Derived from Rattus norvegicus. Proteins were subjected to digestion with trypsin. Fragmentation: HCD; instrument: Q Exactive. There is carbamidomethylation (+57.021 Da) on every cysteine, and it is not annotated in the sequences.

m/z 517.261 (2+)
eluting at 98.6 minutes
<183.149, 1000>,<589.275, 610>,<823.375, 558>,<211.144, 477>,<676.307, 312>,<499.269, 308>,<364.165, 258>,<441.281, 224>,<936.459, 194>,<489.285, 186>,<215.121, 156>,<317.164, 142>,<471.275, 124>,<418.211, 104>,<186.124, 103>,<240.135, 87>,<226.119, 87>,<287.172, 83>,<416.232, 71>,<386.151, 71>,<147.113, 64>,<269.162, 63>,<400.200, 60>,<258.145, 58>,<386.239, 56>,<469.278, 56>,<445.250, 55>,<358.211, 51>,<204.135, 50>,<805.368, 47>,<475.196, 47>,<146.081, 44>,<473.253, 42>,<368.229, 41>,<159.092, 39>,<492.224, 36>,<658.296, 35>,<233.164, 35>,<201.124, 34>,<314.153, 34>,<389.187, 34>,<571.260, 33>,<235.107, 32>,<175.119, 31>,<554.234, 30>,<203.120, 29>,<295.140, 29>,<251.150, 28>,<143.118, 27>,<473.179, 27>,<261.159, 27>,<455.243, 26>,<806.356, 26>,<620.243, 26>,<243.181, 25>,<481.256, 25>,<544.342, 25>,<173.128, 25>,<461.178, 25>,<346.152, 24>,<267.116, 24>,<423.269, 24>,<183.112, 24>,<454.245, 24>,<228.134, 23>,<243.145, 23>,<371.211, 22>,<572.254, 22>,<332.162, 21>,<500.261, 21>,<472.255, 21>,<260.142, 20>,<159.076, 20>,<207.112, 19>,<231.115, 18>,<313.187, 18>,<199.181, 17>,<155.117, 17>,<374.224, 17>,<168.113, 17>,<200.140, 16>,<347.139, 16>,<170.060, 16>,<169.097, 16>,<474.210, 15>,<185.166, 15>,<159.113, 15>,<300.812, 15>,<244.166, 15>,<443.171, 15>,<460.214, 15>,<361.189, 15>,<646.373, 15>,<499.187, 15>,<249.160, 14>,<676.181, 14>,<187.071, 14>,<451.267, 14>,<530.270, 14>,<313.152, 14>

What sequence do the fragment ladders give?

Precursor at m/z 517.261 and 2+, hence neutral mass 1032.507 Da.

The y ladder begins at 19.018 (water plus a proton) and is read from the C-terminus:
y1 147.113: +128.095 = K
y2 204.135: +57.022 = G
y3 364.165: +160.030 = C(+57.02)
y4 492.224: +128.059 = Q
y5 589.275: +97.051 = P
y6 676.307: +87.032 = S
y7 823.375: +147.068 = F
y8 936.459: +113.084 = L/I
Subtract the last y ion from the whole peptide (MH+): 97.06 = P

b ladder, starting at 1.007 for a proton, read from the N-terminus:
b2 211.144: +210.137 = perhaps L/I + P (order unknown)
b3 358.211: +147.067 = F

Calculated mass 1032.506 Da; matched peptide PLFSPQCGK. Caveat: nothing in these steps tells L from I.

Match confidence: 0.99
Annotation: {"y1": 147.113, "a2": 183.149, "y2-H2O": 186.124, "y2": 204.135, "int(FS-CO)": 207.112, "b2": 211.144, "int(PQ)": 226.119, "int(LF-CO)": 233.164, "int(FS)": 235.107, "int(LF)": 261.159, "y5(2+)": 295.140, "int(SPQ)": 313.152, "int(FSP)": 332.162, "y3-H2O": 346.152, "y3-NH3": 347.139, "b3": 358.211, "y3": 364.165, "int(PQC)": 386.151, "int(PQCG)": 443.171, "int(SPQC)": 473.179, "y4-H2O": 474.210, "y4-NH3": 475.196, "y4": 492.224, "y5-NH3": 572.254, "y5": 589.275, "y6-H2O": 658.296, "y6": 676.307, "y7-H2O": 805.368, "y7-NH3": 806.356, "y7": 823.375, "y8": 936.459}